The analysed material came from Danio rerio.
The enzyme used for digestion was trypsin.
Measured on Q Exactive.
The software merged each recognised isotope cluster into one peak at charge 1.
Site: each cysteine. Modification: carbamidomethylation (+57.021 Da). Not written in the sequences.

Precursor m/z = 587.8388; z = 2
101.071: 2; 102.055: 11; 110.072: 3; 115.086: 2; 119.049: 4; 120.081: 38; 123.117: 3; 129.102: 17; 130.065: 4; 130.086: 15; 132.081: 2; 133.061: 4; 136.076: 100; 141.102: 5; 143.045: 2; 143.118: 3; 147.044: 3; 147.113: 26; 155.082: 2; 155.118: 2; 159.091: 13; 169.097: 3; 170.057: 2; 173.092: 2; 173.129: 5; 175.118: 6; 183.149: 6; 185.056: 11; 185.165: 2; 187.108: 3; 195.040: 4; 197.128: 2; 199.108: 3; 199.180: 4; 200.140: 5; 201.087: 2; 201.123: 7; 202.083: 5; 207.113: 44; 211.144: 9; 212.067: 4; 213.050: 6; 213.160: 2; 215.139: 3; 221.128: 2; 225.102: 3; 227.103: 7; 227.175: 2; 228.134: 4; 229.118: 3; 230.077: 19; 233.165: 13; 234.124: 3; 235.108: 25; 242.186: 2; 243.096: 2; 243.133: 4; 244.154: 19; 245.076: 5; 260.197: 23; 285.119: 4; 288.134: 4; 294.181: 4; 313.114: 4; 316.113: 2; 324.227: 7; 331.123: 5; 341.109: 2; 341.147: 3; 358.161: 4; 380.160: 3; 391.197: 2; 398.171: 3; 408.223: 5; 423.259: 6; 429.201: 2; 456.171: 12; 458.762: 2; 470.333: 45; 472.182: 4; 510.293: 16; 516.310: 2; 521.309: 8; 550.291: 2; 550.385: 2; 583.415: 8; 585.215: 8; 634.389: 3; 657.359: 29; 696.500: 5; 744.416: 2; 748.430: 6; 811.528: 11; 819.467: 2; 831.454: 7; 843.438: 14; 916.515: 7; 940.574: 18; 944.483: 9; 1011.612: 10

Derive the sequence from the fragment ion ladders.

The neutral mass is 1173.663 Da for the 2+ precursor at m/z 587.8388.

y-ion ladder, read starting at the C-terminus, from H2O plus a proton (19.018):
y1 147.113: +128.095 = K
y2 260.197: +113.084 = L/I
y4 470.333: +210.136 = a gap consistent with L/I + P
y5 583.415: +113.082 = L/I
y6 696.500: +113.085 = L/I
y7 811.528: +115.028 = D
y8 940.574: +129.046 = E
y9 1011.612: +71.038 = A
Gap between the last y ion and the whole peptide (MH+): 163.06 = Y

These steps get as far as YAEDLL<gap 210.136>LK, leaving the gaps open. L is written for L/I.

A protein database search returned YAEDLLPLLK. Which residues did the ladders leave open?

PL weighs 210.137, for the gap of 210.136.
The whole peptide comes to 1173.665 Da, against 1173.663 measured.

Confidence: 99%
Fragment annotation: 147.113 y1; 260.197 y2; 470.333 y4; 583.415 y5; 696.500 y6; 811.528 y7; 940.574 y8; 1011.612 y9; 235.108 b2; 129.102 y1-H2O; 130.086 y1-NH3; 242.186 y2-H2O; 207.113 a2; 316.113 internal AED; 324.227 internal LLP; 358.161 internal EDL; 429.201 internal AEDL; 102.055 immonium E; 136.076 immonium Y